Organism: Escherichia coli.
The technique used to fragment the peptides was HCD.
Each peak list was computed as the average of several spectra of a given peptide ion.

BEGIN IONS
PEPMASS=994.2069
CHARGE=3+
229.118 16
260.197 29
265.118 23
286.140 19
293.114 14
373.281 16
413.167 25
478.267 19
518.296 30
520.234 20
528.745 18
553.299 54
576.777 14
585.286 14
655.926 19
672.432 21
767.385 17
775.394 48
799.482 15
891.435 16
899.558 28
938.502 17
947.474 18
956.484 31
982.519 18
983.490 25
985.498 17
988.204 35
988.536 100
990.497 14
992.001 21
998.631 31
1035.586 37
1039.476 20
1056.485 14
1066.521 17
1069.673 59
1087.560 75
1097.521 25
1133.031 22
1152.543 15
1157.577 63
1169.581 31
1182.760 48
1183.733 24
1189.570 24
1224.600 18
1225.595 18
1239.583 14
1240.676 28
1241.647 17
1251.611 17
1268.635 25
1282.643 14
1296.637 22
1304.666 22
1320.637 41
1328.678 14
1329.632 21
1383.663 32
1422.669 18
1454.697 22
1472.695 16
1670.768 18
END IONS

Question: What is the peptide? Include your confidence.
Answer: QQSNDRAQQIVDATDKLAVNIGLEILK (0.99)

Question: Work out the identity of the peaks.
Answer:
y2: 260.197
int VDA: 286.140
y3: 373.281
b9-NH3++: 520.234
b9++: 528.745
b10-NH3++: 576.777
b10++: 585.286
y12++: 655.926
y6: 672.432
y15++: 799.482
b16-NH3++: 891.435
y8: 899.558
b17-H2O++: 947.474
b17++: 956.484
b18-NH3++: 983.490
parent-H2O+++: 988.204
parent-NH3+++: 988.536
b18++: 992.001
y9: 998.631
b9: 1056.485
y10: 1069.673
b10-NH3: 1152.543
b10: 1169.581
y11: 1182.760
b11-NH3: 1251.611
b11: 1268.635
b24++: 1304.666
b12: 1383.663
b13: 1454.697
b15: 1670.768

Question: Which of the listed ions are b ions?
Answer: b9, b10, b11, b12, b13, b15, b17, b18 and b24.